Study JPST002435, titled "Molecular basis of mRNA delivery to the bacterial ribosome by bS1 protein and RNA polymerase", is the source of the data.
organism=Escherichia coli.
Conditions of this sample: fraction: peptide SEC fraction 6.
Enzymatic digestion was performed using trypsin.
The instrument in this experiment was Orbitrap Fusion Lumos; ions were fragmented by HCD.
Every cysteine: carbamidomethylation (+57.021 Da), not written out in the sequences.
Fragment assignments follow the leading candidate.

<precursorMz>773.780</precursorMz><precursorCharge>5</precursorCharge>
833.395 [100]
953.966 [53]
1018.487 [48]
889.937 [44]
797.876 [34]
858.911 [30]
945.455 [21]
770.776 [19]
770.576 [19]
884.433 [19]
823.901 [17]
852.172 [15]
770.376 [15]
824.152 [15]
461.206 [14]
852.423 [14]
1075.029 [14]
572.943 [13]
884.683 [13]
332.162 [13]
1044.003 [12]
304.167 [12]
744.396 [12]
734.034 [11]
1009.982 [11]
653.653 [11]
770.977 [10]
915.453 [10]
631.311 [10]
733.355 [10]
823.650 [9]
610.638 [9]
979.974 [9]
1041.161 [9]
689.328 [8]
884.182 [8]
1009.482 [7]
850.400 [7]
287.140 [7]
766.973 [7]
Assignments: a2+ at 304.167 | b2+ at 332.162 | b3+ at 461.206 | b5+ at 631.311 | y5+ at 689.328 | y11++ at 733.355 | b6+ at 744.396 | prec-NH3^5 at 770.376 | prec-NH3^5 isotope at 770.576 | prec-NH3^5 2nd isotope at 770.776 | prec-NH3^5 3rd isotope at 770.977 | y12++ at 797.876 | y13++ at 833.395 | b14-NH3++ at 850.400 | b14++ at 858.911 | y14++ at 889.937 | b15++ at 915.453 | y15-NH3++ at 945.455 | y15++ at 953.966 | b16++ at 979.974 | y16-H2O++ at 1009.482 | y16-NH3++ at 1009.982 | y16++ at 1018.487 | y25+++ at 1041.161 | b17++ at 1044.003 | y17++ at 1075.029
Matches:
1. W[+31.9898]LELGLTDEEKQNQLEQLAEQYDELKHEFEK (low, 40%)
Observed mass: 3863.864 Da